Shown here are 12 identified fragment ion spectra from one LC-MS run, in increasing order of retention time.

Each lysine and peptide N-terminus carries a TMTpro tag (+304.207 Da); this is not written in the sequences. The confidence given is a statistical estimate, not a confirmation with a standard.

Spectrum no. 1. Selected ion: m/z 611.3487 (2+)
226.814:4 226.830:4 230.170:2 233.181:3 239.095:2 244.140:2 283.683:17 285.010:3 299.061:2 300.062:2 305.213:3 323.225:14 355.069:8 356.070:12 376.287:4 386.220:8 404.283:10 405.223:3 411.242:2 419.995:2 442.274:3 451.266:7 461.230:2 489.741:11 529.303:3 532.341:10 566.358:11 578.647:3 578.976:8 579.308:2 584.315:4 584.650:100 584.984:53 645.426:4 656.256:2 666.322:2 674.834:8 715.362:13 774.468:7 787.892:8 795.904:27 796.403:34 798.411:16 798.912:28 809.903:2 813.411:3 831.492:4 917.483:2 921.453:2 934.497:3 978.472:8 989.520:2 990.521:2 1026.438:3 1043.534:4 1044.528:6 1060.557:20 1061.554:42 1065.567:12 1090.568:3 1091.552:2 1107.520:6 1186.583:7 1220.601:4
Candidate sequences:
  HSIEYLR (0.90)
Observed mass: 1220.683 Da
Fragment assignments: 305.213 (whole tag), 386.220 (b4^2), 442.274 (b1), 451.266 (y3), 529.303 (b2), 934.497 (b5)

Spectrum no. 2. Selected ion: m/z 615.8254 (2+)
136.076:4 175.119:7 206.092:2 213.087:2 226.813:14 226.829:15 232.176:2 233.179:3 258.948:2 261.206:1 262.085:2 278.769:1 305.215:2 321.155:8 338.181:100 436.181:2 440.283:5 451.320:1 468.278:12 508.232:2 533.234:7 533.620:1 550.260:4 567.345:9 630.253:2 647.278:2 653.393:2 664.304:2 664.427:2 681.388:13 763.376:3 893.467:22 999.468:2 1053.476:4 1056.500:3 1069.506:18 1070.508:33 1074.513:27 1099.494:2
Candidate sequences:
  YVNPDYR (0.98)
Observed mass: 1229.636 Da
Fragment assignments: 136.076 (imm Y), 175.119 (y1), 213.087 (int(PD)), 305.215 (whole tag), 321.155 (y2-NH3), 338.181 (y2), 436.181 (y3-NH3), 440.283 (a1), 468.278 (b1), 533.234 (y4-NH3), 550.260 (y4), 567.345 (b2), 647.278 (y5-NH3), 653.393 (a3), 664.304 (y5), 681.388 (b3), 763.376 (y6), 893.467 (b5)

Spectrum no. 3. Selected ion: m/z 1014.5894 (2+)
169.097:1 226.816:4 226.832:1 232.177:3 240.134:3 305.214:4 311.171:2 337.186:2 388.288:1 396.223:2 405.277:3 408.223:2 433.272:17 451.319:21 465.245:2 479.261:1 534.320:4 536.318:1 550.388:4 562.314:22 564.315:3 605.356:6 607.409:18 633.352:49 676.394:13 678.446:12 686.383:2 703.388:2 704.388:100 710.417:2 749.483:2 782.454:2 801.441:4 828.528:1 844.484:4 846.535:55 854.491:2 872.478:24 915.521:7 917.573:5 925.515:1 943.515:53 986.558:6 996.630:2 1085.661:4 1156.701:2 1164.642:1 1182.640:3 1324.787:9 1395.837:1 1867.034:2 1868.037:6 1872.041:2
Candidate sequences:
  QEAAPAAAPAPAAGVK (0.99)
Observed mass: 2027.164 Da
Fragment assignments: 169.097 (int(AP)), 240.134 (int(AAP)), 305.214 (whole tag), 311.171 (int(AAPA)), 337.186 (int(APAP)), 396.223 (int(PAAGV)), 405.277 (a1), 408.223 (int(PAAAP)), 433.272 (b1), 451.319 (y1), 465.245 (int(PAPAAG)), 479.261 (int(PAAAPA)), 534.320 (a2), 550.388 (y2), 562.314 (b2), 605.356 (a3), 607.409 (y3), 633.352 (b3), 676.394 (a4), 678.446 (y4), 686.383 (b4-H2O), 704.388 (b4), 749.483 (y5), 801.441 (b5), 844.484 (a6), 846.535 (y6), 872.478 (b6), 915.521 (a7), 917.573 (y7), 943.515 (b7), 1085.661 (y9), 1156.701 (y10), 1182.640 (b10), 1324.787 (y12), 1395.837 (y13)

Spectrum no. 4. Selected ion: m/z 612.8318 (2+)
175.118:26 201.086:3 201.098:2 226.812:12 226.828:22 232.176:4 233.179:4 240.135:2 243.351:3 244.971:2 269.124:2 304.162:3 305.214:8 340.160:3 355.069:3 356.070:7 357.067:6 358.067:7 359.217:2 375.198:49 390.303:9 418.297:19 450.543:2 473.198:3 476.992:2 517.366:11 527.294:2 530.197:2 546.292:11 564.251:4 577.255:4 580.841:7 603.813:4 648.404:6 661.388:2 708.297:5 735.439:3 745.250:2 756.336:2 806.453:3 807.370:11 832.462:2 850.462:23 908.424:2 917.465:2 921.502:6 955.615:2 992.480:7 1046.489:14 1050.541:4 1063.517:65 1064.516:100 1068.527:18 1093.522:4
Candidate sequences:
  IVMSDAER (0.99)
Observed mass: 1223.649 Da
Fragment assignments: 175.118 (y1), 304.162 (y2), 305.214 (whole tag), 375.198 (y3), 390.303 (a1), 418.297 (b1), 473.198 (y4-NH3), 517.366 (b2), 577.255 (y5), 648.404 (b3), 708.297 (y6), 735.439 (b4), 807.370 (y7), 832.462 (b5-H2O), 850.462 (b5), 921.502 (b6), 1050.541 (b7)

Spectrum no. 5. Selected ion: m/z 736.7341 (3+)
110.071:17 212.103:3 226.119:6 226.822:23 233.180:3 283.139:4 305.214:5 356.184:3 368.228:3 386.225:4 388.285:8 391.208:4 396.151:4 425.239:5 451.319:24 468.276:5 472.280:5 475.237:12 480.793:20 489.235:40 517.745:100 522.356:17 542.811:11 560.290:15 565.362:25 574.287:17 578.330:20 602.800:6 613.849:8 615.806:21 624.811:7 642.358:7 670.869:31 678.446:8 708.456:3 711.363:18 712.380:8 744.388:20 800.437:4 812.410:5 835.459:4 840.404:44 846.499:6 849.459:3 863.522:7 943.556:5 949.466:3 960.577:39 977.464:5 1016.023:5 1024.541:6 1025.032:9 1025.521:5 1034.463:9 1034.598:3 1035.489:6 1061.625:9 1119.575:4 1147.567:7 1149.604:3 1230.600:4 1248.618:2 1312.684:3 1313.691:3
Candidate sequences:
  YNEEHGITPQGLNK (0.99)
Observed mass: 2207.180 Da
Fragment assignments: 110.071 (imm H), 226.119 (int(PQ)), 283.139 (int(PQG)), 305.214 (whole tag), 396.151 (int(EEH)), 451.319 (y1), 468.276 (b1), 472.280 (y6-NH3^2), 480.793 (y6^2), 489.235 (b5^2), 517.745 (b6^2), 565.362 (y2), 574.287 (b7^2), 615.806 (b8-H2O^2), 624.811 (b8^2), 678.446 (y3), 711.363 (b3), 812.410 (a4), 840.404 (b4), 846.499 (y5-NH3), 863.522 (y5), 943.556 (y6-NH3), 949.466 (a5), 960.577 (y6), 977.464 (b5), 1061.625 (y7), 1119.575 (a7), 1147.567 (b7), 1230.600 (b8-H2O), 1248.618 (b8)

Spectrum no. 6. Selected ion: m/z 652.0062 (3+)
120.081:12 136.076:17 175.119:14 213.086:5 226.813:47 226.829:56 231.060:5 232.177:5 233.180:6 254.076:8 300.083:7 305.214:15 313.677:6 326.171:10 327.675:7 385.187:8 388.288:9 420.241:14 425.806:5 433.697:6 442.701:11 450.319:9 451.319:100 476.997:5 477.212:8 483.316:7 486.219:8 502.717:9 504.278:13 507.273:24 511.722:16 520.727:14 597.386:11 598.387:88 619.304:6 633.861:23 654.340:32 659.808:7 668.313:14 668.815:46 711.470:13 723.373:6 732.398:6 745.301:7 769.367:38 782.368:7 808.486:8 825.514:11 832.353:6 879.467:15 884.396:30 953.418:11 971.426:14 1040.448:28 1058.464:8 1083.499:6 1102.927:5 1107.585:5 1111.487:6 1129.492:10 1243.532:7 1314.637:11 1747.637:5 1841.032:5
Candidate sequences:
  DSFDDSSANLFK (0.99)
Observed mass: 1952.997 Da
Fragment assignments: 120.081 (imm F), 231.060 (int(DD)), 305.214 (whole tag), 420.241 (b1), 451.319 (y1), 507.273 (b2), 598.387 (y2), 654.340 (b3), 711.470 (y3), 769.367 (b4), 808.486 (y4-NH3), 825.514 (y4), 884.396 (b5), 953.418 (b6-H2O), 971.426 (b6), 1040.448 (b7-H2O), 1058.464 (b7), 1111.487 (b8-H2O), 1129.492 (b8), 1243.532 (b9)

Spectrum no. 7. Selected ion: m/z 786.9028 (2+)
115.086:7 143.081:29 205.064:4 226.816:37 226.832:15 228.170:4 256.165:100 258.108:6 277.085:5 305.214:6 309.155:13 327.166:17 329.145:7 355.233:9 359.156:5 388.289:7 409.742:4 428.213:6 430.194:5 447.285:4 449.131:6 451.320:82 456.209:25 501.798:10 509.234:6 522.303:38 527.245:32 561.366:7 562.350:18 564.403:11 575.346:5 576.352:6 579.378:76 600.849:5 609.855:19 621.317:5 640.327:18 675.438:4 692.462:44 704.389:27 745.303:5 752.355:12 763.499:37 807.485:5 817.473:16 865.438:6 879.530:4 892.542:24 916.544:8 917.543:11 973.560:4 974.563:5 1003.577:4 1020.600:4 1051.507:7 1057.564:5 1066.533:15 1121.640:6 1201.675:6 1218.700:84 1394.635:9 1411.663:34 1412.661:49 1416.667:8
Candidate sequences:
  SDNMIADTVFR (0.90)
Observed mass: 1571.791 Da
Fragment assignments: 305.214 (whole tag), 522.303 (y4), 621.317 (b3), 752.355 (b4), 865.438 (b5), 1051.507 (b7), 1066.533 (y9)
Apparently also in the isolation window: AAGAELVGM[+15.9949]EDLADQIK (3+, m/z 785.76): 447.285 (b2), 451.320 (y1), 564.403 (y2), 575.346 (b4), 692.462 (y3), 704.389 (b5), 807.485 (y4), 817.473 (b6), 916.544 (b7), 973.560 (b8)

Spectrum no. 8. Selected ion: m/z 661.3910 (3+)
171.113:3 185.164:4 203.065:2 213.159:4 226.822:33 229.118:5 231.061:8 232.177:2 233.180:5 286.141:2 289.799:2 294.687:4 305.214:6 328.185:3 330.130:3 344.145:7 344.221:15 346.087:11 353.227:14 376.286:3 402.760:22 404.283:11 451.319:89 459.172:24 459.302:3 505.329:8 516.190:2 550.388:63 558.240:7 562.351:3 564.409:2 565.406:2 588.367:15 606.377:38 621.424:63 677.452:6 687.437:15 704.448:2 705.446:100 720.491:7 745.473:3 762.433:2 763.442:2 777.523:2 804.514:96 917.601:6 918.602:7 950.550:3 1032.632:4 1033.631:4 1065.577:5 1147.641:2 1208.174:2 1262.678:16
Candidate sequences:
  VTTVVIDDDVAVK (0.99)
Observed mass: 1981.151 Da
Fragment assignments: 171.113 (int(VA)), 185.164 (int(VI-CO)), 203.065 (int(DD-CO)), 213.159 (int(VI)), 229.118 (int(ID)), 231.061 (int(DD)), 286.141 (int(DVA)), 305.214 (whole tag), 328.185 (int(VID)), 330.130 (int(DDV)), 344.145 (int(IDD)), 346.087 (int(DDD)), 376.286 (a1), 404.283 (b1), 451.319 (y1), 459.172 (int(IDDD)), 505.329 (b2), 550.388 (y2), 588.367 (b3-H2O), 606.377 (b3), 621.424 (y3), 677.452 (a4), 687.437 (b4-H2O), 705.446 (b4), 720.491 (y4), 804.514 (b5), 917.601 (b6), 918.602 (b6 iso1), 950.550 (y6), 1032.632 (b7), 1033.631 (b7 iso1), 1065.577 (y7), 1147.641 (b8), 1262.678 (b9)

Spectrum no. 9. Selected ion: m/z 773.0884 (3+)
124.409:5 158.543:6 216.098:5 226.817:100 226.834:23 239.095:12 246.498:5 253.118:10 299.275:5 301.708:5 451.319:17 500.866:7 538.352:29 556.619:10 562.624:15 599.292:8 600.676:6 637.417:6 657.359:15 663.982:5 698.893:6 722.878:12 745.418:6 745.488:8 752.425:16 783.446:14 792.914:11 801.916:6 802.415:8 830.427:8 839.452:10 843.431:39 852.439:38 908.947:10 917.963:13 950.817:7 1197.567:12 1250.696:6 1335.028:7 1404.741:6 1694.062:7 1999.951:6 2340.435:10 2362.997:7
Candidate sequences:
  NIGYSENDIQELVSK (0.90)
Observed mass: 2316.243 Da
Fragment assignments: 451.319 (y1), 538.352 (y2), 637.417 (y3), 752.425 (b4), 839.452 (b5), 1197.567 (b8)

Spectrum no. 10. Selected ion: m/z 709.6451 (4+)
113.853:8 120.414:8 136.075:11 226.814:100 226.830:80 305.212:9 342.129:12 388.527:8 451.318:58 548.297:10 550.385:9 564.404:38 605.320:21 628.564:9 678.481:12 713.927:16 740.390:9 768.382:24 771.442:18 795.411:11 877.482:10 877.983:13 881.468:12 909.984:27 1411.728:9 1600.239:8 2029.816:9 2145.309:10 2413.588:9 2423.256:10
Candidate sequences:
  GADGYLLKDM[+15.9949]EPEDLLK (0.99)
Observed mass: 2834.551 Da
Fragment assignments: 136.075 (imm Y), 305.212 (whole tag), 342.129 (int(PED)), 451.318 (y1), 548.297 (b3), 564.404 (y2), 605.320 (b4), 713.927 (b8^2), 740.390 (a5), 768.382 (b5), 771.442 (b9^2), 881.468 (b6)

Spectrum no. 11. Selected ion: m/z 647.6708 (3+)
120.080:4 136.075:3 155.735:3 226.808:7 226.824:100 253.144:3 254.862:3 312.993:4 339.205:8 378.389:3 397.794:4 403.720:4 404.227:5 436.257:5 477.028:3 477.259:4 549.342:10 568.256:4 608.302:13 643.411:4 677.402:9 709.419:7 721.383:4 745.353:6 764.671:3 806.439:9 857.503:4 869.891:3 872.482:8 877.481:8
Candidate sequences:
  GDMLSM[+15.9949]EDVLEILR (0.90)
Observed mass: 1939.991 Da
Fragment assignments: 477.259 (b2), 608.302 (b3), 643.411 (y5), 721.383 (b4), 857.503 (y7)

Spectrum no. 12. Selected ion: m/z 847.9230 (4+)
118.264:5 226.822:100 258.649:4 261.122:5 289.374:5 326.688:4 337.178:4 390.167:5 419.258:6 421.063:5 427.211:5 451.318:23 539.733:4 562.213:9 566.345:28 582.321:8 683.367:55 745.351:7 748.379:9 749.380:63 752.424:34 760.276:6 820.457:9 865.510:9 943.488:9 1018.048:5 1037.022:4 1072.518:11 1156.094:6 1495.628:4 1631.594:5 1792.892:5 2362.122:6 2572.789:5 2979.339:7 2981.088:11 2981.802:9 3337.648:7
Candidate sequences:
  NYTPYEGDESFLAGATEATTTLWDK (0.90)
Observed mass: 3387.663 Da
Fragment assignments: 390.167 (int(PYE)), 419.258 (b1), 451.318 (y1), 562.213 (int(PYEGD)), 566.345 (y2), 582.321 (b2), 683.367 (b3), 752.424 (y3), 865.510 (y4), 943.488 (b5), 1072.518 (b6)

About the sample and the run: The protease here was trypsin. Acquisition was done on Orbitrap Fusion Lumos.